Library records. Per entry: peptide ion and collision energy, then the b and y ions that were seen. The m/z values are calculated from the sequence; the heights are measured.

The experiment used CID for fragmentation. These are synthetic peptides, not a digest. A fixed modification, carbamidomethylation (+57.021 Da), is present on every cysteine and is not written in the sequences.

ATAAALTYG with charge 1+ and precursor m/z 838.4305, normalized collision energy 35
763.398,100% = b(8)
600.335,45% = b(7)
499.287,26% = b(6)
386.203,5% = b(5)
453.234,5% = y(4)
524.271,2% = y(5)
595.309,2% = y(6)
666.346,2% = y(7)

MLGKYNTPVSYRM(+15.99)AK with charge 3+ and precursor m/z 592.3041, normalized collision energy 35
765.890,100% = y(13)++
673.332,53% = y(11)++
822.432,24% = y(14)++
484.255,16% = y(8)++
771.382,11% = y(6)
737.380,8% = y(12)++
245.132,6% = b(2)
967.503,6% = y(8)
707.354,5% = b(6)
808.402,5% = b(7)
386.195,4% = y(6)++
534.779,4% = y(9)++
814.900,4% = b(14)++
430.248,3% = b(4)
684.350,3% = y(5)
705.864,3% = b(12)++
302.153,2% = b(3)
453.231,2% = b(8)++
502.765,2% = b(9)++
521.286,2% = y(4)
546.281,2% = b(10)++
870.450,2% = y(7)
218.150,1% = y(2)
354.181,1% = b(6)++
627.813,1% = b(11)++
779.381,1% = b(13)++

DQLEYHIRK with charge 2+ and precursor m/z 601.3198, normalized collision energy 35
543.806,100% = y(8)++
716.420,91% = y(5)
845.463,68% = y(6)
244.093,66% = b(2)
553.357,61% = y(4)
479.777,57% = y(7)++
528.267,39% = b(8)++
416.298,36% = y(3)
958.547,36% = y(7)
303.214,27% = y(2)
357.177,27% = b(3)
486.219,23% = b(4)
786.342,23% = b(6)
899.426,20% = b(7)
358.714,11% = y(5)++
1055.527,9% = b(8)
423.235,7% = y(6)++
649.283,7% = b(5)

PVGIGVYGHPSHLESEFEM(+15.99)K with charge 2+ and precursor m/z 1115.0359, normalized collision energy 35
880.468,100% = b(9)
1349.604,68% = y(11)
1041.983,47% = b(19)++
968.465,42% = b(18)++
786.334,26% = y(6)
931.923,26% = y(16)++
1443.738,26% = b(14)
977.520,21% = b(10)
1016.975,21% = y(18)++
1028.460,21% = y(8)
1064.552,21% = b(11)
1201.611,21% = b(12)
1543.685,21% = y(13)
722.373,16% = b(14)++
853.878,16% = y(14)++
915.376,16% = y(7)
1066.510,16% = y(19)++
1659.812,16% = b(16)
570.259,11% = y(4)
830.410,11% = b(16)++
903.412,11% = y(15)++
988.465,11% = y(17)++
1165.519,11% = y(9)
1314.695,11% = b(13)
1486.663,11% = y(12)
1706.748,11% = y(14)
1806.881,11% = b(17)
1935.924,11% = b(18)
523.324,5% = b(6)
699.302,5% = y(5)
765.889,5% = b(15)++

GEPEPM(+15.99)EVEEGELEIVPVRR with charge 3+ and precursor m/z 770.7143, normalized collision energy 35
949.488,100% = y(16)++
1062.536,90% = y(18)++

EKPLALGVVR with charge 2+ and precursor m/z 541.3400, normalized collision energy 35
824.535,100% = y(8)
412.771,24% = y(8)++
430.277,13% = y(4)
614.398,9% = y(6)
476.819,8% = y(9)++
727.482,3% = y(7)
258.145,2% = b(2)
274.187,2% = y(2)
468.282,2% = b(4)
652.403,2% = b(6)
175.119,1% = y(1)

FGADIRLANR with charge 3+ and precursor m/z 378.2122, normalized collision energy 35
371.738,100% = y(6)++
493.281,46% = y(9)++
391.161,26% = b(4)
464.770,26% = y(8)++
205.097,8% = b(2)
429.251,5% = y(7)++
276.134,4% = b(3)
360.199,2% = y(3)
473.283,1% = y(4)

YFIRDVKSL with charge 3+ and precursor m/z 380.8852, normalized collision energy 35
415.758,100% = y(7)++
489.293,45% = y(8)++
311.139,10% = b(2)
359.216,8% = y(6)++
505.277,6% = b(8)++
132.102,3% = y(1)
219.134,3% = y(2)
348.179,3% = b(5)++
290.666,2% = b(4)++
347.229,2% = y(3)
424.223,2% = b(3)
446.297,2% = y(4)
561.324,1% = y(5)

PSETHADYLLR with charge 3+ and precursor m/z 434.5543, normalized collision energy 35
602.801,100% = y(10)++
276.624,45% = b(5)++
369.656,45% = b(7)++
494.764,36% = y(8)++
564.350,29% = y(4)
679.377,27% = y(5)
750.414,27% = y(6)
552.241,20% = b(5)
559.285,20% = y(9)++
312.143,17% = b(6)++
415.182,16% = b(4)
401.287,15% = y(3)
444.240,15% = y(7)++
375.711,12% = y(6)++
185.092,11% = b(2)
288.203,10% = y(2)
314.135,9% = b(3)
507.730,8% = b(9)++
451.188,7% = b(8)++
144.605,6% = y(2)++
175.119,6% = y(1)
282.679,4% = y(4)++
201.147,3% = y(3)++
623.278,2% = b(6)
738.305,2% = b(7)
887.473,2% = y(7)
1014.453,1% = b(9)

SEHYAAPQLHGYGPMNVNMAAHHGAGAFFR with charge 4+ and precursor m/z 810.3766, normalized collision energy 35
756.331,100% = b(7)
962.455,54% = y(27)+++
908.101,37% = y(26)+++
860.743,33% = y(24)+++
1052.983,25% = y(20)++
793.025,17% = b(22)+++
942.941,17% = y(18)++
725.373,11% = y(7)
748.011,10% = y(21)+++
914.430,10% = y(17)++
1121.513,10% = y(21)++
659.278,9% = b(6)
862.432,9% = y(8)
1024.473,9% = y(19)++
706.323,7% = b(13)++
1008.142,7% = y(28)+++
517.204,6% = b(4)
884.390,6% = b(8)
997.474,6% = b(9)
999.491,6% = y(9)
1120.504,6% = b(21)++
354.141,5% = b(3)
567.770,5% = b(10)++
588.241,5% = b(5)
596.281,5% = b(11)++
747.339,5% = b(21)+++
677.812,4% = b(12)++
702.325,4% = y(20)+++
800.383,4% = y(15)++
838.711,4% = b(23)+++
1084.986,4% = b(20)++
500.249,3% = y(9)++
597.314,3% = y(5)
668.352,3% = y(6)
699.980,3% = b(19)+++
743.362,3% = y(14)++
785.706,3% = y(22)+++
877.391,3% = b(16)++
431.720,2% = y(8)++
442.698,2% = b(8)++
499.241,2% = b(9)++
571.286,2% = y(11)++
618.286,2% = b(17)+++
628.963,2% = y(18)+++
683.317,2% = y(19)+++
693.828,2% = y(13)++
723.660,2% = b(20)+++
865.904,2% = y(16)++
881.397,2% = b(25)+++
924.084,2% = b(27)+++
926.925,2% = b(17)++
983.947,2% = b(18)++
1022.129,2% = b(29)+++
1049.467,2% = b(19)++
1070.528,2% = y(10)
1141.565,2% = y(11)
1189.034,2% = b(22)++
381.193,1% = y(11)+++
535.768,1% = y(10)++
540.293,1% = y(4)
820.370,1% = b(15)++
973.106,1% = b(28)+++

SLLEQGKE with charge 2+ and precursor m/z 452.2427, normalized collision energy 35
703.362,100% = y(6)
443.250,51% = b(4)
201.123,43% = b(2)
590.278,41% = y(5)
756.425,29% = b(7)
352.185,26% = y(6)++
314.207,20% = b(3)
333.177,15% = y(3)
461.235,13% = y(4)
148.060,11% = y(1)
571.309,8% = b(5)
628.330,5% = b(6)
378.716,4% = b(7)++
276.155,3% = y(2)
408.727,3% = y(7)++

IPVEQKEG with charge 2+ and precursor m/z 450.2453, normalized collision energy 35
393.703,100% = y(7)++
689.346,16% = y(6)
786.399,15% = y(7)
412.729,7% = b(7)++
590.278,7% = y(5)
211.144,6% = b(2)
695.409,5% = b(6)
345.177,4% = y(6)++
439.255,3% = b(4)
461.235,3% = y(4)
310.213,2% = b(3)
567.314,2% = b(5)
333.177,1% = y(3)

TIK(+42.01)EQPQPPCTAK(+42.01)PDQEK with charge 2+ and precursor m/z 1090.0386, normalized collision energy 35
1312.620,100% = y(11)
1537.732,49% = y(13)
616.294,35% = y(5)
1563.784,35% = b(13)
867.457,33% = b(7)
642.346,15% = b(5)
786.399,15% = y(6)
982.973,12% = y(16)++
958.484,9% = y(8)
1393.678,9% = b(12)
385.245,7% = b(3)
514.287,6% = b(4)
857.436,5% = y(7)
1215.567,5% = y(10)
1794.833,4% = y(15)
656.814,3% = y(11)++
1221.593,3% = b(10)
1665.790,3% = y(14)
519.241,2% = y(4)
697.343,2% = b(12)++
769.369,2% = y(13)++
833.399,2% = y(14)++
897.920,2% = y(15)++
964.510,2% = b(8)
1118.515,2% = y(9)
1322.641,2% = b(11)
531.285,1% = b(9)++
739.398,1% = b(6)
1061.563,1% = b(9)
1440.679,1% = y(12)
1775.863,1% = b(15)